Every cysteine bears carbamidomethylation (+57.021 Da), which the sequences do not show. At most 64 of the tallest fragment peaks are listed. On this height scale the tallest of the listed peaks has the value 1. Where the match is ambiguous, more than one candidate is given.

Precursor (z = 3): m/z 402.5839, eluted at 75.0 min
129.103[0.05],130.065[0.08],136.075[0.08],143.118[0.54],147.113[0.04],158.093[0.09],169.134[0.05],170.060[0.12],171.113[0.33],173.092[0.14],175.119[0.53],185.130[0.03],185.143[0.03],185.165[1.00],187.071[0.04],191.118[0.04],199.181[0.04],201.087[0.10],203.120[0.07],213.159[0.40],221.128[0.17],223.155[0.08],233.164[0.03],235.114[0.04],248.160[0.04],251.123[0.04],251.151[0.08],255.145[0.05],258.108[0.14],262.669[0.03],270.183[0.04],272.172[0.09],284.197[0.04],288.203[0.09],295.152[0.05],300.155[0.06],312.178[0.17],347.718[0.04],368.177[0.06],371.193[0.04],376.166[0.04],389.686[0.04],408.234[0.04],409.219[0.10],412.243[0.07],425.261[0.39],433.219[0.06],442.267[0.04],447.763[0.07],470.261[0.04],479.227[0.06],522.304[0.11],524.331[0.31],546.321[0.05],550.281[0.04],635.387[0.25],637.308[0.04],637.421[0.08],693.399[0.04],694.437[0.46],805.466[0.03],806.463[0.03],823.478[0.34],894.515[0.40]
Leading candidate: VLVAEGLVLHR [high, 99%]
Mods: none
Formula: C55H96N16O14
Calculated monoisotopic mass: 1204.7292 Da
Error: +0.6 ppm
Intensity explained: 74%
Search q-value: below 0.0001
Stretches of unproven order: V1-L2
Annotation: int. VA-CO at 143.118 | y1-NH3+ at 158.093 | int. VA at 171.113 | int. AE-CO at 173.092 | y1+ at 175.119 | a2+ at 185.165 | int. EG at 187.071 | int. AE at 201.087 | b2+ at 213.159 | int. LH-CO at 223.155 | int. LH at 251.151 | int. AEG at 258.108 | y4++ at 262.669 | int. GLV at 270.183 | int. LVA at 284.197 | y2-NH3+ at 295.152 | int. VAE at 300.155 | y2+ at 312.178 | y6++ at 347.718 | int. AEGL at 371.193 | y3-NH3+ at 408.234 | y7++ at 412.243 | y3+ at 425.261 | y8++ at 447.763 | y4+ at 524.331 | y5+ at 637.421 | y6+ at 694.437 | y7-H2O+ at 805.466 | y7-H2O+ 13C at 806.463 | y7+ at 823.478 | y8+ at 894.515

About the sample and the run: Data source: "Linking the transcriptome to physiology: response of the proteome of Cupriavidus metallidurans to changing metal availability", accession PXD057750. Biological source: Cupriavidus metallidurans CH34. Conditions of this sample: medium: Tris-buffered mineral salt medium with sodium gluconate. For digestion, trypsin was used. Run on Orbitrap Exploris 480, fragmented with HCD.